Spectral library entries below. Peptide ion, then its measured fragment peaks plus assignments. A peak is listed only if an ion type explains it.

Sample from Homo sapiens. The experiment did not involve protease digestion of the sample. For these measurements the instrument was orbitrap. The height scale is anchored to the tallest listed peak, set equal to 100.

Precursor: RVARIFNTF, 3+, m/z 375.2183
86.097(60) (immonium L/I)
120.081(100) (immonium F)
166.087(25) (y1)
298.703(7) (b5++)
483.313(19) (b4)
579.376(8) (b5-NH3)
715.474(18) (a6)
743.469(33) (b6)
829.517(33) (a7)
840.485(8) (b7-NH3)
857.512(65) (b7)
930.566(92) (a8)
940.555(13) (b8-H2O)
958.553(11) (b8)
P(correct): 99%

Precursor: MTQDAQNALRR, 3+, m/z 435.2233
104.054(29) (immonium M)
175.120(14) (y1)
205.101(11) (a2)
230.114(4) (int. TQ)
233.095(5) (b2)
527.283(8) (y9-H2O++)
612.360(4) (y5-NH3)
740.423(3) (y6-NH3)
757.447(6) (y6)
828.482(53) (y7)
926.489(4) (y8-NH3)
943.508(39) (y8)
1054.542(35) (y9-NH3)
1071.565(74) (y9)
1154.597(9) (y10-H2O)
1172.613(100) (y10)
P(correct): 99%

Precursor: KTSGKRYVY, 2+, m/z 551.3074
84.082(41) (immonium K-NH3)
101.108(4) (a1)
136.076(1) (immonium Y)
182.082(3) (y1)
212.141(2) (b2-H2O)
213.124(1) (b2-NH3)
230.151(3) (b2)
452.263(2) (b8-NH3++)
542.308(7) (parent-H2O++)
600.316(2) (y4)
785.435(6) (y6)
872.466(50) (y7)
892.540(7) (a8)
920.534(15) (b8)
955.507(8) (y8-H2O)
956.496(3) (y8-NH3)
973.513(64) (y8)
1101.609(100) (parent)
P(correct): 99%

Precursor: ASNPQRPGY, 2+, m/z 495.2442
70.066(5) (immonium P)
87.056(26) (immonium N)
131.082(3) (a2)
136.076(1) (immonium Y)
141.067(1) (b2-H2O)
159.077(4) (b2)
182.082(1) (y1)
202.083(2) (int. SN)
255.110(2) (b3-H2O)
273.119(2) (b3)
336.156(6) (y3)
382.221(4) (int. PQR)
492.258(7) (y4)
603.289(2) (y5-NH3)
620.316(7) (y5)
654.333(3) (b6)
700.343(3) (y6-NH3)
717.373(100) (y6)
831.413(9) (y7)
P(correct): 99%